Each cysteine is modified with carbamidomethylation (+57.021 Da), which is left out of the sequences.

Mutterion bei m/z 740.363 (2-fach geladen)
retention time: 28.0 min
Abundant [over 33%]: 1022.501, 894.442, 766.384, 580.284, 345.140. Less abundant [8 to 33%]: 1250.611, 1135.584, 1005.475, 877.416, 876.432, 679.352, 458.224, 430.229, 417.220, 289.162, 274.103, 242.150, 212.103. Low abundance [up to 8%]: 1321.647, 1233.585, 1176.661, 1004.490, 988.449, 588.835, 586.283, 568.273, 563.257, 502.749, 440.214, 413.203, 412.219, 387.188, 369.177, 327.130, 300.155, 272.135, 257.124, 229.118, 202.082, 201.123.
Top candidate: ASADLQQSVYQNR, probability 0.99
Intensity explained: 94%
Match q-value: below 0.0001
Taxon: Chaetomium thermophilum
Residues whose order the peaks leave open: A1-S2, N12-R13
Explained peaks: 894.442 y7, 1022.501 y8, 766.384 y6, 580.284 y4, 345.140 b4, 1005.475 y8-NH3, 679.352 y5, 1135.584 y9, 274.103 internal SAD, 417.220 y3, 877.416 y7-NH3, 1250.611 y10, 212.103 b3-H2O, 430.229 a5, 289.162 y2, 458.224 b5, 876.432 y7-H2O, 242.150 internal LQ, 327.130 b4-H2O, 440.214 b5-H2O, 201.123 internal DL-CO, 586.283 b6, 502.749 y8-H2O²⁺, 1004.490 y8-H2O, 387.188 internal SADL, 563.257 y4-NH3, 300.155 internal ADL, 257.124 internal QQ, 1321.647 y11, 229.118 internal DL, 568.273 b6-H2O, 1233.585 y10-NH3, 272.135 y2-NH3

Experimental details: Species of origin: Thermochaetoides thermophila. Digest: trypsin. How were the spectra acquired? On Orbitrap Fusion Lumos, using HCD.